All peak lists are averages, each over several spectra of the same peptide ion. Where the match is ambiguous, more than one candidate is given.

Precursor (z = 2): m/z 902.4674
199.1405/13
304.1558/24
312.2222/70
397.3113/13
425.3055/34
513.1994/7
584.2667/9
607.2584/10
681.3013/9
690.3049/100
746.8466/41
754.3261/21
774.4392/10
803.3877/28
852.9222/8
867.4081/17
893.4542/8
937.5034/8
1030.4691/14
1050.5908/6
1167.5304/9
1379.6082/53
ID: VVIIPDHYIFTSDER (0.99)
Modified residues: none; Chemical formula: C83H126N20O25; Calculated monoisotopic mass: 1802.9203 Da; Explained intensity: 100%
Interpreted peaks: 304.1558 [y2], 607.2584 [y5], 754.3261 [y6], 867.4081 [y7], 1030.4691 [y8], 1167.5304 [y9], 584.2667 [y9++], 1379.6082 [y11], 690.3049 [y11++], 746.8466 [y12++], 803.3877 [y13++], 852.9222 [y14++], 199.1405 [b2], 312.2222 [b3], 425.3055 [b4], 774.4392 [b7], 937.5034 [b8], 1050.5908 [b9], 681.3013 [y11-H2O++], 397.3113 [a4], 893.4542 [p-H2O++], 513.1994 [int(PDHY)]

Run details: The sample was obtained from Zea mays. The technique used to fragment the peptides was CID.